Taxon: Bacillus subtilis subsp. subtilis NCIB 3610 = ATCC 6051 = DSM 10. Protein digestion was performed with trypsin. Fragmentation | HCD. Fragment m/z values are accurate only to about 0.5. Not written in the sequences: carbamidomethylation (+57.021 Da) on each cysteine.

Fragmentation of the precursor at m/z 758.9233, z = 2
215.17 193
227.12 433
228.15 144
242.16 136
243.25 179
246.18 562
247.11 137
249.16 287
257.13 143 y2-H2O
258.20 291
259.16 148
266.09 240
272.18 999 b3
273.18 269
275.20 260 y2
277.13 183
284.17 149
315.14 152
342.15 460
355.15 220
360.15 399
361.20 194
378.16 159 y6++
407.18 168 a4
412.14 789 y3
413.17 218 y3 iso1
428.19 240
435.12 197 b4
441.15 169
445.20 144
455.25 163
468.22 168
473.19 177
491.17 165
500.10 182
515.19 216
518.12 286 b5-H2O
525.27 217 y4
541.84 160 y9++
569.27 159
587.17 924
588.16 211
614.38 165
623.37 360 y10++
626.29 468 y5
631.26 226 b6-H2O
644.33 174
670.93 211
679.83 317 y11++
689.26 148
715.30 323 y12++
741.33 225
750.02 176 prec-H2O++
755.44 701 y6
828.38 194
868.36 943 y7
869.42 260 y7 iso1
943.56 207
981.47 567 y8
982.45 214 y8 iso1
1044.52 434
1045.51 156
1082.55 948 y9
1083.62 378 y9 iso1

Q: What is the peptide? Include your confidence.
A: SALYTLLETLHQK [very high, 99%]

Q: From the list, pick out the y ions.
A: y2, y3, y4, y5, y6, y7, y8, y9, y10, y11 and y12.